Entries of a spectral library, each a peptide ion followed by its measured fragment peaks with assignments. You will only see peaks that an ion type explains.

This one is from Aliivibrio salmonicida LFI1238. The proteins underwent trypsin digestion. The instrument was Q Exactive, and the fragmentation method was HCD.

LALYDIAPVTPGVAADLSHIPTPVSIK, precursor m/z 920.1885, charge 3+
• 215.139	0.20 [y4-NH3^2]
• 228.134	0.17 [int(GVA)]
• 254.150	0.27 [int(PGV)]
• 268.166	0.19 [int(APV)]
• 280.165	0.25 [int(PVT-H2O)]
• 298.176	0.61 [int(PVT)]
• 298.213	0.50 [b3]
• 300.156	0.30 [int(DIA)]
• 325.187	0.24 [int(PGVA)]
• 347.229	0.27 [y3]
• 369.213	0.24 [int(APVT)]
• 392.182	0.65 [int(LYD)]
• 395.229	0.14 [int(PVTP)]
• 463.218	0.45 [int(ALYD)]
• 511.252	0.18 [int(PGVAAD)]
• 543.350	0.49 [y5]
• 558.293	0.17 [b5-H2O]
• 576.304	0.38 [b5]
• 741.451	1.00 [y7]
• 851.483	0.79 [y17^2]
• 854.535	0.19 [y8]
• 902.005	0.35 [y18^2]
• 1000.068	0.52 [y20^2]
• 1035.580	0.16 [y21^2]
• 1036.085	0.38 [y21^2 iso1]
• 1078.624	0.24 [y10]
• 1191.710	0.19 [y11]
• 1377.776	0.21 [y13]
• 1448.815	0.28 [y14]
• 1701.954	0.55 [y17]
Posterior probability: 0.98

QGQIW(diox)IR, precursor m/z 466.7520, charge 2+
• 84.045	0.44 [Q-NH3 immonium]
• 86.097	1.00 [L/I immonium]
• 101.071	0.56 [a1]
• 112.087	0.09 [R-NH3 immonium]
• 158.092	0.12 [a2]
• 168.077	0.40 [b2-H2O]
• 169.061	0.22 [b2-NH3]
• 175.119	0.62 [y1]
• 186.087	0.32 [b2]
• 271.176	0.07 [y2-NH3]
• 288.203	0.44 [y2]
• 296.136	0.16 [b3-H2O]
• 297.119	0.72 [b3-NH3]
• 314.146	0.11 [b3]
• 409.219	0.05 [b4-H2O]
• 457.745	0.23 [parent-H2O^2]
• 458.247	0.26 [parent-H2O^2 iso1]
• 488.261	0.12 [y3-H2O]
• 489.242	0.08 [y3-NH3]
• 506.272	0.21 [y3]
• 619.356	0.09 [y4]
• 747.414	0.06 [y5]
Posterior probability: 0.90

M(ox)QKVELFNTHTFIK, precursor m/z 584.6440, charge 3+
• 129.102	1.00 [y1-H2O]
• 130.086	0.48 [y1-NH3]
• 147.113	0.55 [y1]
• 212.103	0.11 [b2-CH4SO]
• 260.196	0.15 [y2]
• 276.101	0.18 [b2]
• 407.265	0.11 [y3]
• 503.264	0.08 [b4]
• 504.269	0.10 [y8^2]
• 508.314	0.21 [y4]
• 632.305	0.15 [b5]
• 645.372	0.15 [y5]
• 664.326	0.16 [b11-H2O^2]
• 738.359	0.07 [b12-NH3^2]
• 745.391	0.16 [b6]
• 746.421	0.15 [y6]
• 860.461	0.24 [y7]
• 1007.530	0.13 [y8]
Posterior probability: 0.99